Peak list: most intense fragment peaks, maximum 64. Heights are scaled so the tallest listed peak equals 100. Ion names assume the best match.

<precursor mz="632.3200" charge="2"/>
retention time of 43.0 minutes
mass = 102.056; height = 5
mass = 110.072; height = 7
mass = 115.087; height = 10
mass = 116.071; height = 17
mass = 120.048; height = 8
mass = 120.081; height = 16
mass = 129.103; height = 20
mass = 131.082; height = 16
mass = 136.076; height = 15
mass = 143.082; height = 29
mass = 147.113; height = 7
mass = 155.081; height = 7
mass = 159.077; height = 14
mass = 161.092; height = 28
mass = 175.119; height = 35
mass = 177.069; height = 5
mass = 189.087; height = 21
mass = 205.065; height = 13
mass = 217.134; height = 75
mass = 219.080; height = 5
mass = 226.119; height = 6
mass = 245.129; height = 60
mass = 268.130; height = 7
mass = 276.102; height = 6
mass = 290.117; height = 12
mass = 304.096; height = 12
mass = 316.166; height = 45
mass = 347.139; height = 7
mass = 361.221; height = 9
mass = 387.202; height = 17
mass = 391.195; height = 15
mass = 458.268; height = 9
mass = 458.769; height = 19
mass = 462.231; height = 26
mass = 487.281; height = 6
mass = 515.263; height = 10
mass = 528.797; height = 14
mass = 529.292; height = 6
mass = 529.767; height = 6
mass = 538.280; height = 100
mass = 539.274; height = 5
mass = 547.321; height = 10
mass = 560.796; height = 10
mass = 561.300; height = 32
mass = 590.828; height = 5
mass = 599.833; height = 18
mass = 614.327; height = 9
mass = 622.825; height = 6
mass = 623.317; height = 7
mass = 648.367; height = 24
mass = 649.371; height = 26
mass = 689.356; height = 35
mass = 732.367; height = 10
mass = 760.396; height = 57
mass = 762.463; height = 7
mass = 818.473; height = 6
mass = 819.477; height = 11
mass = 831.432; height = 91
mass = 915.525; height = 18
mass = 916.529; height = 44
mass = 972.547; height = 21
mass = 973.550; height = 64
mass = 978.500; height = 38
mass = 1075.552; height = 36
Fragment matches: 175.119 -> y1 +R; 391.195 -> y3 +SE; 462.231 -> y4 +A; 561.300 -> y5 +V; 689.356 -> y6 +Q; 760.396 -> y7 +A; 831.432 -> y8 +A; 978.500 -> y9 +F; 1075.552 -> y10 +P; 538.280 -> y10^2; 189.087 -> b2 +ST; 529.767 -> y10-NH3^2; 268.130 -> b3-H2O; 161.092 -> a2; 623.317 -> p-H2O^2; 131.082 -> int. AS-CO; 159.077 -> int. AS; 217.134 -> int. PF-CO; 245.129 -> int. PF; 316.166 -> int. PFA; 387.202 -> int. PFAA; 515.263 -> int. PFAAQ; 614.327 -> int. PFAAQV; 102.056 -> immonium E; 120.081 -> immonium F
Leading candidate: STPFAAQVASER
Assignment confidence: confident
Alternative assignments: none found
Monoisotopic mass: 1262.6255 Da; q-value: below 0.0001; Residues whose order the peaks leave open: S1-T2, S10-E11
Another precursor seems to contribute: AAM(ox)GPGLTSVSVR, charge 2, m/z 631.33; its peaks: 143.082 -> b2; 290.117 -> b3; 347.139 -> b4; 361.221 -> y3; 547.321 -> y5; 648.367 -> y6; 818.473 -> y8; 915.525 -> y9; 972.547 -> y10

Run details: Cleaved with trypsin. Mass spectrometer Q Exactive HF-X, fragmentation HCD.